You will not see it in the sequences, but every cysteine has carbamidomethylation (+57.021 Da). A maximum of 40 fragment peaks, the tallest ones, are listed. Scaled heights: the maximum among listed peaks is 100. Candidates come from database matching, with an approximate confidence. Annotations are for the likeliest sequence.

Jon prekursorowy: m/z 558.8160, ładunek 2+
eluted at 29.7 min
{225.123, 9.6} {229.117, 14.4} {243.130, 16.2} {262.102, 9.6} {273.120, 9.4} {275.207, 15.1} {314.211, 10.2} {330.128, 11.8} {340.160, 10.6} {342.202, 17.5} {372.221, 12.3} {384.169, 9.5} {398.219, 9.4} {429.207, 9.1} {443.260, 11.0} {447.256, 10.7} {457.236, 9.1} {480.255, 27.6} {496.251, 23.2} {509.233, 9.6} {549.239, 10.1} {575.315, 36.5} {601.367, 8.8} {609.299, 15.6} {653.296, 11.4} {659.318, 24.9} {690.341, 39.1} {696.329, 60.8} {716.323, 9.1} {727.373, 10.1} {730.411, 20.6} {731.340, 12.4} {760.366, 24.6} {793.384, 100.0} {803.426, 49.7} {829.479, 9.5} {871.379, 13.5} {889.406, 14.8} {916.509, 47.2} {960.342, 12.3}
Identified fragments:
275.207	y2 +KK
447.256	y4 +GD
575.315	y6 +GA
690.341	y7 +D
803.426	y8 +L
916.509	y9 +I
314.211	b3 +TVI
372.221	y3-H2O
342.202	internal-ILD
Best candidate: TVILDGAGDKK, probability 0.99
Modifications: none | Mass error: -1.1 ppm | Explained intensity: 30% | Cleavage: one end was not made by the enzyme | Stretches of unproven order: T1-V2, G6-A7, G8-D9

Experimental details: Derived from Arabidopsis thaliana. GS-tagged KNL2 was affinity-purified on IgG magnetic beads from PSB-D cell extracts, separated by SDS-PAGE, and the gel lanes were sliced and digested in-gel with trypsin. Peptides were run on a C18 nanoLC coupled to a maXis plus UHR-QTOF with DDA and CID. Recorded for this sample: extract: IgG bead affinity purification, in-gel tryptic digest. The peptides result from digestion with trypsin. Mass spectrometer used: maXis.